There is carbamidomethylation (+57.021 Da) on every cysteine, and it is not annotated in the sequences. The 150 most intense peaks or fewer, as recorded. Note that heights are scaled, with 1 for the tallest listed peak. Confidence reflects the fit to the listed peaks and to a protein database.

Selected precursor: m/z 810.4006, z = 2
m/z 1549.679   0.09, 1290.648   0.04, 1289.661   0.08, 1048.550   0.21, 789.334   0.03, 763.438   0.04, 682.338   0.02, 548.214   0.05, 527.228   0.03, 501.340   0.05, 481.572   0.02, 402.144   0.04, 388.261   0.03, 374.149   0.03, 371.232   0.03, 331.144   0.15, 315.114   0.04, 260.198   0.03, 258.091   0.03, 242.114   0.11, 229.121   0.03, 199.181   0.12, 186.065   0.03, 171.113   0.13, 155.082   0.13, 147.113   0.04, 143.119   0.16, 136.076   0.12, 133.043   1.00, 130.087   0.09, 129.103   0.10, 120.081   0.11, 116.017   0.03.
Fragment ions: y1 = 147.113; y2 = 260.198; y4 = 501.340; y6 = 763.438; y9 = 1048.550; y12 = 1289.661; b2 = 171.113; b3 = 331.144; y1-H2O = 129.103; y1-NH3 = 130.087; y3-NH3 = 371.232; a2 = 143.119; internal PGS = 242.114; internal CPG = 315.114; internal CPGS = 402.144; internal PGSPGM = 527.228; internal PGMFD = 548.214; imm. F = 120.081; imm. C(cam) = 133.043
Best candidate: AVCPGSPGMFDIQIK
Match probability: 99%
Modifications: only the fixed ones
Elemental formula: C71H114N18O21S2
Theoretical neutral mass: 1618.7847 Da
Error: +1.2 ppm
Cleavages seen: 7 of 14
Protein match: Uncharacterized protein (SMACR_12071, A0A8S8ZY69)
Residues: 544-558
Taxon: Sordaria macrospora
Neutral mass: 1618.787 Da
Cleavage: one end was not made by the enzyme
Stretches of unproven order: A1-V2, P4-S6, P7-M9, F10-D11, I12-Q13

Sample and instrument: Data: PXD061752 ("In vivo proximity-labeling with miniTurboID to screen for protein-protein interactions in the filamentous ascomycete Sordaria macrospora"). Species: Sordaria macrospora. Proximity labeling (BioID) with a smaller miniTurboID biotin ligase was tested in the filamentous fungus Sordaria macrospora, using the STRIPAK interactor SCI1 as bait. Strains expressing SCI1-TurboID, SCI1-miniTurboID (complementing a sci1 deletion) or free TurboID (control) were grown in three biological replicates, and biotinylated proteins were enriched and identified by label-free LC-MS. The sample: material: mycelium, biotin affinity-enriched proteins; medium: Biomalt maize medium. Digest: trypsin. Data were collected on Q Exactive HF. Fragment peaks have been charge-reduced to 1+ wherever their charge could be determined.